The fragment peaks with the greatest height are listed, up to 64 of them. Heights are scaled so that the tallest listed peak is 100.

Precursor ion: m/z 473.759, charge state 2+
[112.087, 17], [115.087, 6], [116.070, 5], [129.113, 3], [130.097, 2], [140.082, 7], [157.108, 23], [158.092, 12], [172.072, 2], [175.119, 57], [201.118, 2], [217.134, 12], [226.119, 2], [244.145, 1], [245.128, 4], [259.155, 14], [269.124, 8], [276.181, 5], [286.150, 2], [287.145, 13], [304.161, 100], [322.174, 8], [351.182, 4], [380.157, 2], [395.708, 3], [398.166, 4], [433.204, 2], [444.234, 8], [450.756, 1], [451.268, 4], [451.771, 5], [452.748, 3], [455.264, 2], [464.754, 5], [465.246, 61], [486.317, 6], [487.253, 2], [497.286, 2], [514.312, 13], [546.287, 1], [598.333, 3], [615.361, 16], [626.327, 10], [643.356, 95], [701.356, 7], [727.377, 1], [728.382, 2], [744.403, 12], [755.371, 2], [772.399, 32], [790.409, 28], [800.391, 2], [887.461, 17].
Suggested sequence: RFPLEER, high, 99%
Modified residues: none | Matched intensity: 81% | Bond coverage: 6 of 6 | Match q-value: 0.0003 | Measured neutral mass: 945.503 Da | Order taken from the database: none
Assigned peaks:
[112.087, 17] Imm-R-NH3, [115.087, 6] ?, [116.070, 5] ?, [129.113, 3] a1, [130.097, 2] ?, [140.082, 7] ?, [157.108, 23] y1-H2O, [158.092, 12] y1-NH3, [172.072, 2] ?, [175.119, 57] y1, [201.118, 2] ?, [217.134, 12] internal FP-CO, [226.119, 2] ?, [244.145, 1] ?, [245.128, 4] internal FP, [259.155, 14] ?, [269.124, 8] ?, [276.181, 5] a2, [286.150, 2] y2-H2O, [287.145, 13] ?, [304.161, 100] y2, [322.174, 8] y5++, [351.182, 4] ?, [380.157, 2] ?, [395.708, 3] y6++, [398.166, 4] ?, [433.204, 2] y3, [444.234, 8] ?, [450.756, 1] ?, [451.268, 4] ?, [451.771, 5] ?, [452.748, 3] ?, [455.264, 2] ?, [464.754, 5] precursor-H2O++, [465.246, 61] precursor-NH3++, [486.317, 6] a4, [487.253, 2] internal FPLE, [497.286, 2] b4-NH3, [514.312, 13] b4, [546.287, 1] y4, [598.333, 3] ?, [615.361, 16] a5, [626.327, 10] b5-NH3, [643.356, 95] b5, [701.356, 7] ?, [727.377, 1] ?, [728.382, 2] ?, [744.403, 12] a6, [755.371, 2] b6-NH3, [772.399, 32] b6, [790.409, 28] y6, [800.391, 2] ?, [887.461, 17] ?.

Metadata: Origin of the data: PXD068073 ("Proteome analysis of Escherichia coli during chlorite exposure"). Taxonomy: Escherichia coli. The sample was digested using trypsin. Run on Orbitrap Astral.